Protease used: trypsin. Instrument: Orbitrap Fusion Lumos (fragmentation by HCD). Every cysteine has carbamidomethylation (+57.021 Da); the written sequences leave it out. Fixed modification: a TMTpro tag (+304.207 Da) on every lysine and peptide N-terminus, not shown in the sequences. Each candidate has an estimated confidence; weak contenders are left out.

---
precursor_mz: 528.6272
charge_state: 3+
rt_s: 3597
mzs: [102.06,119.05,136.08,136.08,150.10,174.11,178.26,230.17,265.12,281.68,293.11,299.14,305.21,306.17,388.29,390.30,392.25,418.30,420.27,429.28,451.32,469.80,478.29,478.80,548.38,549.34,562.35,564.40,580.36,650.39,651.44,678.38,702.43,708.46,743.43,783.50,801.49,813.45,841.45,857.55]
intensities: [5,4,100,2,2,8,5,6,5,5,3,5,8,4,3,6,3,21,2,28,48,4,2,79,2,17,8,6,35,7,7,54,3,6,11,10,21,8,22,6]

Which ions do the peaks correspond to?
102.06,E immonium
136.08,Y immonium
265.12,EY-CO internal
281.68,y2-H2O++
293.11,EY internal
305.21,whole tag
390.30,a1+
418.30,b1+
451.32,y1+
549.34,b2+
562.35,y2-H2O+
580.36,y2+
650.39,a3+
678.38,b3+
743.43,y3+
813.45,a4+
841.45,b4+

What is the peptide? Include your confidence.
IMEYYEK
Estimated confidence: firm, 99%
Next best: none close

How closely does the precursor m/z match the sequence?
Using the theoretical m/z of 528.6260, one obtains an error of +2.2 ppm.

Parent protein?
V-type proton ATPase subunit E 1 (Atp6v1e1, P50518), residues 53 to 59.